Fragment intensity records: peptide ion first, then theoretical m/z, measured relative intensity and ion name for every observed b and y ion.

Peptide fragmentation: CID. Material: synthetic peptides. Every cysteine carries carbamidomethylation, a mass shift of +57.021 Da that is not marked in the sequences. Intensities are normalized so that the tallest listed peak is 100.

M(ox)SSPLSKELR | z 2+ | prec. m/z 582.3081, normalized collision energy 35
• 175.119(13) (y1)
• 235.075(30) (b2)
• 288.203(85) (y2)
• 316.690(1) (y5++)
• 322.107(8) (b3)
• 373.232(4) (y6++)
• 417.246(22) (y3)
• 419.159(1) (b4)
• 421.758(41) (y7++)
• 438.710(1) (b8++)
• 465.274(42) (y8++)
• 495.252(3) (b9++)
• 508.790(7) (y9++)
• 532.244(20) (b5)
• 545.341(13) (y4)
• 619.276(3) (b6)
• 632.373(31) (y5)
• 745.457(5) (y6)
• 747.371(3) (b7)
• 842.509(100) (y7)
• 876.413(44) (b8)
• 929.541(16) (y8)
• 989.497(8) (b9)
• 1016.573(5) (y9)

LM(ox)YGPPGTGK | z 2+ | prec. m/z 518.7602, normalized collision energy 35
• 147.113(1) (y1)
• 204.134(1) (y2)
• 230.132(1) (y5++)
• 261.127(18) (b2)
• 278.658(1) (y6++)
• 305.182(1) (y3)
• 307.169(1) (y7++)
• 362.203(2) (y4)
• 388.701(1) (y8++)
• 424.190(13) (b3)
• 459.256(3) (y5)
• 462.218(14) (y9++)
• 481.212(8) (b4)
• 556.309(18) (y6)
• 578.264(1) (b5)
• 613.330(28) (y7)
• 675.317(1) (b6)
• 732.339(1) (b7)
• 776.394(100) (y8)
• 833.386(2) (b8)
• 890.408(1) (b9)
• 923.429(2) (y9)

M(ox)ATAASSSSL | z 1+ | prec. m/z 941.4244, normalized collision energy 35
• 306.166(2) (y3)
• 320.127(1) (b3)
• 391.165(7) (b4)
• 393.198(2) (y4)
• 462.202(50) (b5)
• 480.230(15) (y5)
• 549.234(36) (b6)
• 551.267(31) (y6)
• 622.304(40) (y7)
• 636.266(40) (b7)
• 723.298(100) (b8)
• 723.352(100) (y8)
• 794.389(1) (y9)
• 810.330(64) (b9)

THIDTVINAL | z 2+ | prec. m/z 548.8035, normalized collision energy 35
• 203.139(4) (y2)
• 239.114(1) (b2)
• 317.182(9) (y3)
• 334.174(1) (b6++)
• 352.198(1) (b3)
• 390.716(3) (b7++)
• 430.266(8) (y4)
• 447.738(27) (b8++)
• 467.225(1) (b4)
• 483.256(100) (b9++)
• 498.280(1) (y9++)
• 529.334(1) (y5)
• 568.273(1) (b5)
• 630.382(1) (y6)
• 667.341(21) (b6)
• 745.409(1) (y7)
• 780.425(25) (b7)
• 858.493(1) (y8)
• 894.468(14) (b8)
• 965.505(8) (b9)
• 995.552(1) (y9)

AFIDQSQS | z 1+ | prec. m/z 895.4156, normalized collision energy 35
• 321.140(3) (y3)
• 332.197(5) (b3)
• 447.224(11) (b4)
• 449.199(8) (y4)
• 564.226(19) (y5)
• 575.282(48) (b5)
• 662.314(54) (b6)
• 677.310(27) (y6)
• 790.373(100) (b7)
• 824.378(2) (y7)

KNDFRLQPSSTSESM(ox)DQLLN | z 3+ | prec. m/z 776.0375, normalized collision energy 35
• 243.145(1) (b2)
• 246.145(2) (y2)
• 331.174(2) (b5++)
• 358.172(2) (b3)
• 359.229(2) (y3)
• 387.716(1) (b6++)
• 451.746(38) (b7++)
• 487.287(1) (y4)
• 500.272(1) (b8++)
• 505.241(1) (b4)
• 543.788(4) (b9++)
• 587.304(7) (b10++)
• 602.314(1) (y5)
• 637.828(9) (b11++)
• 661.342(2) (b5)
• 681.344(5) (b12++)
• 745.865(24) (b13++)
• 749.350(7) (y6)
• 789.381(2) (b14++)
• 836.382(3) (y7)
• 862.899(11) (b15++)
• 902.484(3) (b7)
• 911.436(3) (y16++)
• 920.413(10) (b16++)
• 965.424(1) (y8)
• 984.442(46) (b17++)
• 984.970(46) (y17++)
• 999.537(1) (b8)
• 1040.984(100) (b18++)
• 1052.456(2) (y9)
• 1086.569(1) (b9)
• 1097.526(65) (b19++)
• 1099.505(7) (y19++)
• 1153.504(1) (y10)
• 1173.601(1) (b10)
• 1240.536(1) (y11)
• 1274.649(1) (b11)
• 1327.568(1) (y12)
• 1424.621(7) (y13)
• 1490.723(1) (b13)
• 1552.680(1) (y14)
• 1724.791(1) (b15)
• 1839.818(1) (b16)

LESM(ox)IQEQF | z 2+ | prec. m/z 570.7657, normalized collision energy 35
• 166.086(13) (y1)
• 243.134(2) (b2)
• 294.145(14) (y2)
• 330.166(6) (b3)
• 423.187(99) (y3)
• 477.201(11) (b4)
• 551.246(67) (y4)
• 590.285(57) (b5)
• 664.330(8) (y5)
• 718.344(100) (b6)
• 811.365(2) (y6)
• 847.387(22) (b7)
• 898.398(2) (y7)
• 975.445(51) (b8)

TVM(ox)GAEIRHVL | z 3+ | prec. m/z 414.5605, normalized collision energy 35
• 132.102(1) (y1)
• 201.123(10) (b2)
• 231.170(1) (y2)
• 262.669(1) (y4++)
• 319.211(10) (y5++)
• 348.159(2) (b3)
• 368.229(1) (y3)
• 383.732(1) (y6++)
• 405.180(4) (b4)
• 419.251(1) (y7++)
• 437.726(1) (b8++)
• 447.761(15) (y8++)
• 476.217(1) (b5)
• 506.256(5) (b9++)
• 521.279(100) (y9++)
• 524.330(1) (y4)
• 555.790(4) (b10++)
• 570.813(5) (y10++)
• 605.260(1) (b6)
• 637.414(1) (y5)
• 766.457(1) (y6)
• 837.494(1) (y7)
• 874.445(1) (b8)
• 894.516(1) (y8)
• 1011.504(1) (b9)

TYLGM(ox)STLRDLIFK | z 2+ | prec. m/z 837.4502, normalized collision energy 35
• 265.118(4) (b2)
• 294.181(59) (y2)
• 378.202(2) (b3)
• 407.265(14) (y3)
• 435.224(2) (b4)
• 503.308(1) (y8++)
• 520.266(55) (b9++)
• 520.349(55) (y4)
• 546.824(4) (y9++)
• 577.779(15) (b10++)
• 582.259(5) (b5)
• 620.342(38) (y10++)
• 634.321(16) (b11++)
• 635.376(19) (y5)
• 648.853(25) (y11++)
• 669.291(3) (b6)
• 690.863(19) (b12++)
• 705.395(45) (y12++)
• 764.397(28) (b13++)
• 770.339(3) (b7)
• 791.477(30) (y6)
• 883.423(11) (b8)
• 904.561(4) (y7)
• 1005.609(9) (y8)
• 1039.524(13) (b9)
• 1092.641(17) (y9)
• 1154.551(63) (b10)
• 1239.677(4) (y10)
• 1267.635(27) (b11)
• 1296.698(10) (y11)
• 1380.719(100) (b12)
• 1409.782(3) (y12)
• 1527.788(31) (b13)

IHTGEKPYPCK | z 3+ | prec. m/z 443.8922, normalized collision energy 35
• 147.113(1) (y1)
• 154.075(1) (y2++)
• 202.602(1) (y3++)
• 205.113(1) (b4++)
• 251.150(29) (b2)
• 269.635(1) (b5++)
• 307.143(1) (y2)
• 332.660(22) (y5++)
• 352.198(3) (b3)
• 382.208(1) (b7++)
• 396.707(2) (y6++)
• 404.196(10) (y3)
• 409.219(1) (b4)
• 461.229(1) (y7++)
• 463.740(1) (b8++)
• 489.739(12) (y8++)
• 538.262(4) (b5)
• 540.263(100) (y9++)
• 567.260(2) (y4)
• 592.282(3) (b10++)
• 608.793(10) (y10++)
• 664.312(11) (y5)
• 666.357(4) (b6)
• 763.410(1) (b7)
• 792.407(1) (y6)
• 921.450(1) (y7)
• 926.473(1) (b8)
• 978.471(1) (y8)
• 1023.526(1) (b9)
• 1079.519(1) (y9)